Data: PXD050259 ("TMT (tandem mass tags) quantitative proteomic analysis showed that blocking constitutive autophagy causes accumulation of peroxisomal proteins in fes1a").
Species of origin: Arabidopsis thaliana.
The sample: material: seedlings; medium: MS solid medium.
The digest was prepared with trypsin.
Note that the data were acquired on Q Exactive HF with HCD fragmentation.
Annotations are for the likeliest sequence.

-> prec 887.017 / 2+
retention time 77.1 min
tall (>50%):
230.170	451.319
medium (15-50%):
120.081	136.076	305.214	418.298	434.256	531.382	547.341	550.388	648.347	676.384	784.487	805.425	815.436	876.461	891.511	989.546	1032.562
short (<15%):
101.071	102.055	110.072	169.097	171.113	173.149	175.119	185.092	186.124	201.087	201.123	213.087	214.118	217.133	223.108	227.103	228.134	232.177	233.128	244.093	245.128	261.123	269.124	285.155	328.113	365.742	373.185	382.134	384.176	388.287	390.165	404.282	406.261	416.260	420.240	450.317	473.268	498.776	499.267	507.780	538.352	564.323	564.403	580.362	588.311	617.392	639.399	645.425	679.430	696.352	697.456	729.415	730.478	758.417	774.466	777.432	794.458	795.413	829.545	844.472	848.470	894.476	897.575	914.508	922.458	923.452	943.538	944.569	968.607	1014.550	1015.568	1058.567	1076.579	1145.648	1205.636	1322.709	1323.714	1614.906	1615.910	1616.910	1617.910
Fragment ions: 451.319: y1+, 550.388: y2+, 697.456: y3+, 784.487: y4+, 897.575: y5+, 968.607: y6+, 434.256: b1+, 547.341: b2+, 676.384: b3+, 805.425: b4+, 876.461: b5+, 989.546: b6+, 1076.579: b7+, 1322.709: b9+, 1058.567: b7-H2O+, 1205.636: b8-H2O+, 406.261: a1+, 777.432: a4+, 848.470: a5+, 102.055: imm(E), 120.081: imm(F), 305.214: tag ion, 1323.714: b9+ iso1
Leading candidate: [+304.2071]-ELEEAISFVK[+304.2071]
Probability correct: 99%
Elemental formula: C69[13C]14H135N13[15N]4O24
Calculated monoisotopic mass: 1772.0217 Da
Intensity explained: 41%
Cleavages seen: 9 of 9
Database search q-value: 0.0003